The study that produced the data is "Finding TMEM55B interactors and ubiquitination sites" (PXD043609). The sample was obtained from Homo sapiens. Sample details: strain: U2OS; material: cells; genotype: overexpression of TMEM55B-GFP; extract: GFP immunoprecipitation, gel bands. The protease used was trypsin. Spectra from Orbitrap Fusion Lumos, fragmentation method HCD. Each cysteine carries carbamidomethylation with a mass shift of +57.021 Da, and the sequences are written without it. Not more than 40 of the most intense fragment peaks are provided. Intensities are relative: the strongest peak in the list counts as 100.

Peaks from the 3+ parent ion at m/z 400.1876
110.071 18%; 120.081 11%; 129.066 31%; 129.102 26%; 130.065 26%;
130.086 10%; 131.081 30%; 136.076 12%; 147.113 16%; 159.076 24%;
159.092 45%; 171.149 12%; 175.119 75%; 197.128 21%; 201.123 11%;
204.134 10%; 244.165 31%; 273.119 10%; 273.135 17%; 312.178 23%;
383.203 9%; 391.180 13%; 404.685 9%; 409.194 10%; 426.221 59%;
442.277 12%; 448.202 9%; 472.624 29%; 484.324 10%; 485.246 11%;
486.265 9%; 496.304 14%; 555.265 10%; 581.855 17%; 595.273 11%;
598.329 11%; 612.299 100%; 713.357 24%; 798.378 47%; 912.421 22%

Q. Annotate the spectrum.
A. 110.071 (H immonium) | 129.066 (b2) | 131.081 (AS-CO internal) | 159.076 (AS internal) | 159.092 (W immonium) | 175.119 (y1) | 273.119 (SAN internal) | 312.178 (y2) | 391.180 (y5-NH3++) | 409.194 (y3-NH3) | 426.221 (y3) | 448.202 (y6-NH3++) | 595.273 (y4-NH3) | 612.299 (y4) | 798.378 (y5) | 912.421 (y6)

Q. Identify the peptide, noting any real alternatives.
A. GASANWWNHR (prob. 99%)